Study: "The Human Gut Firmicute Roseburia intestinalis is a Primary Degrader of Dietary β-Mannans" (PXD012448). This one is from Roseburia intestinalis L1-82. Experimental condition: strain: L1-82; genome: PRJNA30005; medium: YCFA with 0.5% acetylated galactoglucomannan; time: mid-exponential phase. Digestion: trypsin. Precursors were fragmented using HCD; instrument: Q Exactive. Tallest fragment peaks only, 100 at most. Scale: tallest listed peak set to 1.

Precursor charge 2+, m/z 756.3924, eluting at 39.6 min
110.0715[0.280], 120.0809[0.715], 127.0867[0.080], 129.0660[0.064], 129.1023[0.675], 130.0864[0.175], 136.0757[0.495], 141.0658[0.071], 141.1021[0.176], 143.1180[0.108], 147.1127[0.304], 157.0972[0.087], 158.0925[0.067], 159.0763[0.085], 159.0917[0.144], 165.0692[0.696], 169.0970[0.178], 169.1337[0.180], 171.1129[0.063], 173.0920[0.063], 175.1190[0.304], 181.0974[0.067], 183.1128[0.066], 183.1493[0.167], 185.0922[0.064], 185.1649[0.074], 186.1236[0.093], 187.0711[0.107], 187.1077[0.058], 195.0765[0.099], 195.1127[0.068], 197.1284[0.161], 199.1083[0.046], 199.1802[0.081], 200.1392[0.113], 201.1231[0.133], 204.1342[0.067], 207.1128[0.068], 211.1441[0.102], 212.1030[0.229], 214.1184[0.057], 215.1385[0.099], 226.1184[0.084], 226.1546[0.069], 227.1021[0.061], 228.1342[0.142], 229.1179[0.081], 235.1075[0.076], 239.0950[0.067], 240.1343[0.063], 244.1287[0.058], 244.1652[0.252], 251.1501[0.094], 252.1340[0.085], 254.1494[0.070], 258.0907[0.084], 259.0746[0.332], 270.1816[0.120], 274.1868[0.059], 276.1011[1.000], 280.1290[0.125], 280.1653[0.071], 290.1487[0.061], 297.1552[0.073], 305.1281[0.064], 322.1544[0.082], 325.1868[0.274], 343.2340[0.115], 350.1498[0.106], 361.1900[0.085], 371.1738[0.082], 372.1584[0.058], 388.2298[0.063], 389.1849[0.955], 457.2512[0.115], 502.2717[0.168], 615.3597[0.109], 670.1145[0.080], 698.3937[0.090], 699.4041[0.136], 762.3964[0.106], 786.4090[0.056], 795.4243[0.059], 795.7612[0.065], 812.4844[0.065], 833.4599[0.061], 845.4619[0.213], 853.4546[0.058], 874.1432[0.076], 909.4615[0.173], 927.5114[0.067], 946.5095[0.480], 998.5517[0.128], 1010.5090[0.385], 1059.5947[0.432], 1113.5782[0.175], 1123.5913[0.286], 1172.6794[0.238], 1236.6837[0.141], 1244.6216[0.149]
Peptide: M[+15.9949]QLLTFM[+15.9949]LNNVR [very high, 99%]
PTMs: oxidation on M1 and oxidation on M7; Formula: C65H110N18O19S2; Calculated mass: 1510.7636 Da; Precursor mass error: +4.4 ppm; Matched intensity: 44%; Backbone bonds with an ion: 10 of 11; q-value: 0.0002
Interpreted peaks:
imm F	120.0809
y1-NH3	158.0925
y1	175.1190
b2-CH4SO	212.1030
b2-H2O	258.0907
b2-NH3	259.0746
y2	274.1868
b2	276.1011
b3-CH4SO	325.1868
a3	361.1900
b3-H2O	371.1738
b3-NH3	372.1584
y3	388.2298
b3	389.1849
b4	502.2717
y5	615.3597
y6-CH4SO	698.3937
y6	762.3964
y7-CH4SO	845.4619
y7	909.4615
y8-CH4SO	946.5095
b8	1010.5090
y9-CH4SO	1059.5947
y9	1123.5913
y10-CH4SO	1172.6794
y10	1236.6837